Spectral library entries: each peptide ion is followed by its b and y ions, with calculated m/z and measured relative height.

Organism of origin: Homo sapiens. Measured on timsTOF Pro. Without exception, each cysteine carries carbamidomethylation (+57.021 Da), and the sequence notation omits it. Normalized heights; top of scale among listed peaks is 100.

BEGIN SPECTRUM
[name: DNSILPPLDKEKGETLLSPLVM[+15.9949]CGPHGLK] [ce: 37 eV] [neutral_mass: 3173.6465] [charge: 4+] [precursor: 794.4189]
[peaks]
230.0771[48] <b2+>;
317.1092[82] <b3+>;
317.2183[13] <y3+>;
430.1932[49] <b4+>;
507.7466[41] <y9++>;
543.2773[42] <b5+>;
551.3300[8] <y5+>;
608.3515[49] <y6+>;
612.8150[100] <y11++>;
656.3311[58] <y12++>;
768.3821[57] <y7+>;
769.4151[42] <y14++>;
819.9390[43] <y15++>;
915.4175[44] <y8+>;
977.0184[66] <y18++>;
1014.4860[12] <y9+>;
1127.5699[40] <y10+>;
1222.6313[25] <b11+>;
1311.6548[30] <y12+>;
1312.6692[8] <b24++>
END SPECTRUM

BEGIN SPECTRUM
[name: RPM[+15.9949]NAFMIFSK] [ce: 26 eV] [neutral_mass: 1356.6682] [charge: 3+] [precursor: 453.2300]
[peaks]
234.1448[80] <y2+>;
254.1611[100] <b2+>;
381.2133[92] <y3+>;
401.1966[39] <b3+>;
494.2973[66] <y4+>;
515.2395[86] <b4+>;
586.2766[39] <b5+>;
606.2886[56] <b10++>;
625.3378[53] <y5+>;
733.3450[35] <b6+>;
772.4062[15] <y6+>
END SPECTRUM

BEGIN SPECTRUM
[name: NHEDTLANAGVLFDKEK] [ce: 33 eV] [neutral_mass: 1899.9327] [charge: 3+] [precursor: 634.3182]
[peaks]
381.1517[42] <b3+>;
390.2185[82] <y6++>;
391.1774[83] <b7++>;
404.2504[75] <y3+>;
468.2635[49] <y8++>;
483.7174[68] <b9++>;
496.1786[37] <b4+>;
597.2263[45] <b5+>;
618.3044[86] <b12++>;
666.3457[100] <y5+>;
710.3104[53] <b6+>;
779.4298[15] <y6+>;
781.3475[43] <b7+>;
825.4227[45] <y15++>;
878.4982[37] <y7+>;
893.9521[59] <y16++>;
895.3904[58] <b8+>;
935.5197[73] <y8+>;
966.4276[36] <b9+>;
1006.5568[15] <y9+>;
1023.4490[53] <b10+>;
1120.5997[6] <y10+>;
1191.6368[36] <y11+>;
1304.7208[13] <y12+>
END SPECTRUM

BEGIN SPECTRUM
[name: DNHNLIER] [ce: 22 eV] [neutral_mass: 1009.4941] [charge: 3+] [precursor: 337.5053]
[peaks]
304.1616[75] <y2+>;
417.2456[84] <y3+>;
481.1790[83] <b4+>;
594.2631[94] <b5+>;
644.3726[100] <y5+>
END SPECTRUM

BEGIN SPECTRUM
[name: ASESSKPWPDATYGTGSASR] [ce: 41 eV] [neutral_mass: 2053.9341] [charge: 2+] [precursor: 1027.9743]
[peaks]
462.1831[90] <b5+>;
477.2416[56] <y5+>;
970.4589[84] <y10+>;
970.4629[100] <b9+>;
1182.5386[39] <y12+>;
1420.6379[39] <b13+>;
1465.6707[24] <y14+>
END SPECTRUM

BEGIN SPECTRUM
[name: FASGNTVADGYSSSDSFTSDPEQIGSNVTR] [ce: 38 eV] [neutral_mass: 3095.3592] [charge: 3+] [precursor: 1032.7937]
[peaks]
276.1666[21] <y2+>;
375.2350[16] <y3+>;
477.2092[27] <b5+>;
489.2780[28] <y4+>;
550.7884[100] <y10++>;
576.3100[13] <y5+>;
578.2569[37] <b6+>;
608.3018[15] <y11++>;
633.3315[47] <y6+>;
651.8179[28] <y12++>;
677.3253[33] <b7+>;
702.3417[36] <y13++>;
746.4155[38] <y7+>;
748.3624[23] <b8+>;
819.3919[29] <y15++>;
863.3893[20] <b9+>;
874.4741[3] <y8+>;
876.9054[29] <y16++>;
1007.4534[42] <y19++>;
1083.4741[20] <b11+>;
1100.5695[41] <y10+>;
1175.0093[27] <y22++>;
1210.5278[11] <y23++>;
1215.5964[18] <y11+>;
1257.5382[21] <b13+>;
1302.6284[19] <y12+>;
1403.6761[26] <y13+>;
1459.5972[18] <b15+>
END SPECTRUM

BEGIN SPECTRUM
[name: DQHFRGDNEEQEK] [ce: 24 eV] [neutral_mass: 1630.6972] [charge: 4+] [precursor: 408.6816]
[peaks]
276.1554[41] <y2+>;
404.2140[42] <y3+>;
428.6884[27] <b7++>;
485.7099[100] <b8++>;
856.3696[24] <b7+>
END SPECTRUM

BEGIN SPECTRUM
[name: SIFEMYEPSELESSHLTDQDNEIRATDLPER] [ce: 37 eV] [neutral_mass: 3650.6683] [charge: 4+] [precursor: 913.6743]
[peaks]
348.1918[48] <b3+>;
401.2087[63] <y7++>;
477.2344[100] <b4+>;
514.2984[45] <y4+>;
608.2748[43] <b5+>;
657.3441[45] <y11++>;
771.3382[50] <b6+>;
778.8868[78] <y13++>;
886.9241[78] <y15++>;
900.3808[60] <b7+>;
943.4661[79] <y16++>;
957.5112[42] <y8+>;
1011.9956[69] <y17++>;
1055.5116[50] <y18++>;
1099.0276[71] <y19++>
END SPECTRUM

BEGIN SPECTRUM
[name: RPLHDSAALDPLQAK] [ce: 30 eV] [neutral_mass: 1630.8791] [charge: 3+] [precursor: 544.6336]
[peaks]
310.1692[96] <b5++>;
346.2085[62] <y3+>;
353.6852[72] <b6++>;
367.2452[28] <b3+>;
389.2037[81] <b7++>;
424.7223[41] <b8++>;
459.2926[42] <y4+>;
481.2643[50] <b9++>;
504.3041[32] <b4+>;
538.7778[100] <b10++>;
556.3453[30] <y5+>;
587.3042[32] <b11++>;
619.3311[5] <b5+>;
671.3723[49] <y6+>;
706.3631[13] <b6+>;
777.4002[13] <b7+>;
784.4564[36] <y7+>;
848.4373[67] <b8+>;
855.4935[50] <y8+>;
1013.5626[19] <y10+>;
1076.5483[22] <b10+>
END SPECTRUM

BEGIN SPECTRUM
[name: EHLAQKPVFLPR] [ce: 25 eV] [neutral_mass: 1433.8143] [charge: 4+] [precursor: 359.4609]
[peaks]
267.1088[66] <b2+>;
272.1717[22] <y2+>;
290.1479[100] <b5++>;
380.1928[78] <b3+>;
385.2558[21] <y3+>;
532.3242[49] <y4+>;
579.2885[77] <b5+>;
707.3835[36] <b6+>;
728.4454[44] <y6+>
END SPECTRUM

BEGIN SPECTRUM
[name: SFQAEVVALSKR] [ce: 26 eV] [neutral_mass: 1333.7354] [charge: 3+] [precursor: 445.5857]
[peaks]
363.1663[61] <b3+>;
390.2459[85] <y3+>;
451.2769[77] <y8++>;
503.3300[53] <y4+>;
574.3671[100] <y5+>;
673.4355[34] <y6+>;
772.5040[44] <y7+>;
901.5466[39] <y8+>;
972.5837[39] <y9+>
END SPECTRUM

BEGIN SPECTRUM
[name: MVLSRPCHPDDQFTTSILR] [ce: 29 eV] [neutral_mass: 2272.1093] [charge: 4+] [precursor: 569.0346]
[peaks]
288.2030[72] <y2+>;
401.2871[58] <y3+>;
431.2323[65] <b4+>;
488.3191[61] <y4+>;
589.3668[80] <y5+>;
654.7948[100] <b11++>;
690.4145[52] <y6+>;
718.8241[50] <b12++>;
792.3583[69] <b13++>;
842.8821[61] <b14++>;
844.4168[91] <b7+>;
1080.5684[60] <y9+>
END SPECTRUM

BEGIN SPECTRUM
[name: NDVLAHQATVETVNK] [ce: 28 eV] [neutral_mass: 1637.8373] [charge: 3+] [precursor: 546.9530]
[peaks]
230.0771[52] <b2+>;
261.1557[45] <y2+>;
329.1456[60] <b3+>;
425.2143[20] <b8++>;
461.2718[20] <y4+>;
475.7382[69] <b9++>;
563.7962[100] <y10++>;
590.3144[12] <y5+>;
599.3148[51] <y11++>;
650.3256[37] <b6+>;
655.8568[73] <y12++>;
689.3828[35] <y6+>;
705.3910[28] <y13++>;
762.9045[46] <y14++>;
790.4305[33] <y7+>;
849.4213[22] <b8+>;
861.4677[40] <y8+>;
950.4690[33] <b9+>;
989.5262[33] <y9+>
END SPECTRUM

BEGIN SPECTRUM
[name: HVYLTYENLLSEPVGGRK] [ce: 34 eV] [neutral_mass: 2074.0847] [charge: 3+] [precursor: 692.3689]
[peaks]
307.1927[59] <y6++>;
400.1979[5] <b3+>;
417.2568[28] <y4+>;
453.7214[61] <b7++>;
471.7720[80] <y9++>;
513.2820[57] <b4+>;
516.3253[48] <y5+>;
528.3140[60] <y10++>;
567.2849[100] <b9++>;
585.3355[62] <y11++>;
613.3780[57] <y6+>;
614.3297[39] <b5+>;
667.3430[29] <b11++>;
731.3884[30] <y13++>;
742.4206[29] <y7+>;
777.3930[33] <b6+>;
829.4526[38] <y8+>;
858.4356[13] <b15++>;
906.4356[47] <b7+>;
919.9860[34] <y16++>;
942.5367[24] <y9+>;
969.5202[50] <y17++>;
1020.4785[19] <b8+>
END SPECTRUM